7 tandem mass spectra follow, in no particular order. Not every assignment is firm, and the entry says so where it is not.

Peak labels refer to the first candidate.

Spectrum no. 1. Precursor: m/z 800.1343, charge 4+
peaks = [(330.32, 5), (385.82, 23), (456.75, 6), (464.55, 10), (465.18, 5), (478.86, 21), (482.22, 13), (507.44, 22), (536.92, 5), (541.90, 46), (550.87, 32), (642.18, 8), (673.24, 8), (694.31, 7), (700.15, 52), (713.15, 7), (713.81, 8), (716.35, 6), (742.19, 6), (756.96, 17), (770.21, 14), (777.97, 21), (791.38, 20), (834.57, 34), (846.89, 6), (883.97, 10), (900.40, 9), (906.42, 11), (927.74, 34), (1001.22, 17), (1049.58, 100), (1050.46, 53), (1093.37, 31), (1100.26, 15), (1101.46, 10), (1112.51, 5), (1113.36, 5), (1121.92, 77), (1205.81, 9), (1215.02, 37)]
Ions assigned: y(15)^2 = 1049.58, y(17)^2 = 1121.92, y(15)^3 = 700.15, y(18)^2 = 1215.02, y(11)^2 = 834.57, y(13)^2 = 927.74, b(7)^2 = 550.87, y(16)^2 = 1093.37, b(4)^2 = 385.82, b(6)^2 = 507.44, b(5)^2 = 478.86, y(10)^2 = 777.97, b(11)-H2O^2 = 756.96, y(14)^2 = 1001.22, b(7) = 1100.26, b(4) = 770.21, b(2) = 482.22, y(20)^3 = 906.42, y(12)^2 = 883.97, b(7) 13C = 1101.46, y(18)-H2O^2 or y(18)-NH3^2 = 1205.81, b(9)^2 = 673.24, b(3) = 642.18, y(9)^2 = 713.15, b(10)^2 = 716.35, y(17)-H2O^2 = 1112.51
Sequence: (tmt)-DHC(cam)QWGSPFSVIEYEC(cam)K(tmt)PNETR [confident]
Matched intensity: 77% | From protein: CB1 cannabinoid receptor-interacting protein 1 (Cnrip1, Q5M8N0)

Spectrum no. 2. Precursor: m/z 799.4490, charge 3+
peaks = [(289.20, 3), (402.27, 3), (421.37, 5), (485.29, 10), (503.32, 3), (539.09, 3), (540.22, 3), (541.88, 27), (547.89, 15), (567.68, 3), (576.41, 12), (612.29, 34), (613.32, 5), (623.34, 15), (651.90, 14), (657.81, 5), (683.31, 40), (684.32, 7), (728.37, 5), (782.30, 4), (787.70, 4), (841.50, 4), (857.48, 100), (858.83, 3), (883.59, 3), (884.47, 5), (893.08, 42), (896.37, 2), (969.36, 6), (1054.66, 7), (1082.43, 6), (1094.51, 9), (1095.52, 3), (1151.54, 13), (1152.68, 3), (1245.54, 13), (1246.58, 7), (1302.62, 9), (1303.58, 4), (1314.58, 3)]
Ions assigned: b(13)^2 = 857.48, b(14)^2 = 893.08, y(6) = 683.31, y(5) = 612.29, b(7)^2 = 541.88, b(8)^2 = 623.34, y(10)^2 = 547.89, b(9)^2 = 651.90, b(8) = 1245.54, y(11) = 1151.54, y(11)^2 = 576.41, b(6)^2 or b(2)-H2O = 485.29, y(10) = 1094.51, b(9) = 1302.62, y(6) 13C = 684.32, b(8) 13C = 1246.58, b(6) = 969.36, b(7) = 1082.43, y(5) 13C = 613.32, b(4) = 728.37, y(12)^2 = 657.81, b(5) = 841.50, b(9) 13C = 1303.58, y(7) = 782.30, b(2) = 503.32, y(12) = 1314.58, y(11) 13C = 1152.68, y(3) = 402.27, y(2) = 289.20, y(10) 13C = 1095.52, y(8) = 896.37
Sequence: (tmt)-C(cam)LPQIQLYGPTNVAPIINR [confident]
Matched intensity: 92% | From protein: Copine-6 (Cpne6, Q9Z140)

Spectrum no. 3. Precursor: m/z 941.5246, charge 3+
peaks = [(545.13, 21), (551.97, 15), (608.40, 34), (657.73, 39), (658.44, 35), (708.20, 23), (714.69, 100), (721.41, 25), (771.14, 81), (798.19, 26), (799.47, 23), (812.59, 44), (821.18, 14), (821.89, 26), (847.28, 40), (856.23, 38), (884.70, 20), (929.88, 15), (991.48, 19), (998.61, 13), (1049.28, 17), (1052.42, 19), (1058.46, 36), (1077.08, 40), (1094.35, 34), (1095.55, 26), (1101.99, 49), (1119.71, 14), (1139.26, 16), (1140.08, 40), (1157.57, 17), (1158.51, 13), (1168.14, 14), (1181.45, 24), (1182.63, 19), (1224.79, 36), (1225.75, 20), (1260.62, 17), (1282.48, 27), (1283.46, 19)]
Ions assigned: b(12)^2 = 771.14, b(13)-H2O^2 = 812.59, b(19)^2 = 1140.08, b(10)^2 = 657.73, b(21)^2 = 1224.79, b(18)^2 = 1058.46, b(9)^2 = 608.40, y(10) = 1094.35, y(12) = 1282.48, b(13)^2 = 821.89, y(10) 13C = 1095.55, y(11) = 1181.45, y(6) = 708.20, y(5) = 545.13, y(12) 13C = 1283.46, y(11) 13C = 1182.63, b(22)^2 = 1260.62, b(8)^2 = 551.97, b(20)^2 = 1168.14
Sequence: (tmt)-VPSPHLNQLVILTSGDTLYGLAER [confident]
Matched intensity: 50% | From protein: Syndetin (Vps50, Q8CI71)

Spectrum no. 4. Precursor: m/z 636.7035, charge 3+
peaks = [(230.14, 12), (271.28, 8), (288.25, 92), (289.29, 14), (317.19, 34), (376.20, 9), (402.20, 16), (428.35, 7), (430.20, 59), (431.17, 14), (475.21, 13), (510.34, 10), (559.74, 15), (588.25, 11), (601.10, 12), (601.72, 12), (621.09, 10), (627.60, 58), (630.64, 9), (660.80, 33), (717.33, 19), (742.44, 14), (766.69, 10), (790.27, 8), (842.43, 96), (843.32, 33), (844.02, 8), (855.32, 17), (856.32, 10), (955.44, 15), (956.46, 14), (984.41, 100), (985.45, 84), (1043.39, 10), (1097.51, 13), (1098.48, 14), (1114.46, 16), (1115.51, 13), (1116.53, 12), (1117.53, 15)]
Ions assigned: b(10)^2 = 660.80, b(11)^2 = 717.33, y(2) = 475.21, y(1) = 376.20, y(5) = 790.27
Sequence: (tmt)-RNDTGVFVSDIVK(tmt) [probable]
Matched intensity: 8% | From protein: Multiple PDZ domain protein (Mpdz, Q8VBX6)

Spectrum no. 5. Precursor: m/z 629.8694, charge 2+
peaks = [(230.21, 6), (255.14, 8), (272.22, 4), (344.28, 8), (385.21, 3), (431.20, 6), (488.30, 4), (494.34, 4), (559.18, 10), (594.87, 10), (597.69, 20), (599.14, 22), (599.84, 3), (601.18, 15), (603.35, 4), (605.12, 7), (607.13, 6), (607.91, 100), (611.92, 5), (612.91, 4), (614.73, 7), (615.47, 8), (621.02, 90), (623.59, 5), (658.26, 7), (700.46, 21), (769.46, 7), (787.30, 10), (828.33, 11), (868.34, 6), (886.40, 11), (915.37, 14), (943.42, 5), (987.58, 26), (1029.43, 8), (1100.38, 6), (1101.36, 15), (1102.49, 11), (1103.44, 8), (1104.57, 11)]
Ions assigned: parent-H2O^2 = 621.02, b(8) = 987.58, b(5) = 700.46, b(4) = 601.18, y(9) = 915.37, y(8) = 828.33, b(7) = 886.40, y(5) = 559.18, b(6) = 787.30, b(1) = 344.28, y(2)-NH3 = 255.14, y(6) = 658.26, b(6)-H2O = 769.46, b(7)-H2O = 868.34, b(2) = 431.20, b(3) = 488.30
Sequence: (tmt)-NSGLVSVTPR [confident]
Matched intensity: 47% | From protein: Nuclear pore complex protein Nup133 (Nup133, Q8R0G9)

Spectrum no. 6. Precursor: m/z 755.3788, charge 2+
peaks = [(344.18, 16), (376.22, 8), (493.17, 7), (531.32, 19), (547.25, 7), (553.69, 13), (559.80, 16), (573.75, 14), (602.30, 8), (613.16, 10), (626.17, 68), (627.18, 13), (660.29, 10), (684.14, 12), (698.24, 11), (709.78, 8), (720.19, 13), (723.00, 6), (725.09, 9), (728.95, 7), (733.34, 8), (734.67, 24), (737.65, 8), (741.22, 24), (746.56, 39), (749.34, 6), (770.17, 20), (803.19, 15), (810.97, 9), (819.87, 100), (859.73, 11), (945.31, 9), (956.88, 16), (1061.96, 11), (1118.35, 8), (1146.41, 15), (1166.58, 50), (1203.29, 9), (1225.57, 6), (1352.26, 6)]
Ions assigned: y(10) = 1166.58, parent-H2O^2 = 746.56, b(1) = 344.18, b(5) = 698.24
Sequence: (tmt)-NPSAVFC(cam)C(cam)VAR [possible]

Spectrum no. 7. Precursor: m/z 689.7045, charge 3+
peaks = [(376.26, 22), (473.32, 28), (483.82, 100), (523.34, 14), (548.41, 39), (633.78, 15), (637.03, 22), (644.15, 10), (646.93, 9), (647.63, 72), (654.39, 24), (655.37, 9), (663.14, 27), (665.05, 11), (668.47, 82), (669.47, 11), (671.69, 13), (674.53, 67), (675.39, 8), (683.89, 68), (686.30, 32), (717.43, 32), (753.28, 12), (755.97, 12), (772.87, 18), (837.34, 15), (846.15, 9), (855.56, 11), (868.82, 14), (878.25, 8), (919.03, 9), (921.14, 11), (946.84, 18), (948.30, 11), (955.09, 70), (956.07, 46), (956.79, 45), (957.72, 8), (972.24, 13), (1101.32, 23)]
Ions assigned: b(4)^2 = 483.82, parent-H2O^3 = 683.89, b(5)^2 = 548.41, y(3) = 686.30, y(7) = 1101.32, y(1) = 376.26, b(9)^2 = 772.87, b(7)^2 = 633.78, b(10)-H2O^2 = 837.34, y(10)^2 = 868.82, y(2) = 523.34, y(6) = 972.24
Sequence: (tmt)-TYK(tmt)DEGNDYFK(tmt) [confident]
Matched intensity: 35% | From protein: Tetratricopeptide repeat protein 4 (Ttc4, Q8R3H9)

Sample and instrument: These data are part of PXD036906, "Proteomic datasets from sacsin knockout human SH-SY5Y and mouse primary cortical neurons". Organism: Mus musculus. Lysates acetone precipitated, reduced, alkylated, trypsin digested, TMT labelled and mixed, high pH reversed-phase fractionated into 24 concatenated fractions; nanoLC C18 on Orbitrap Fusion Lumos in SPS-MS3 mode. Protease for the digest: trypsin. Fragmentation type: CID. Fragments were measured at unit resolution, so match them within 0.5 m/z.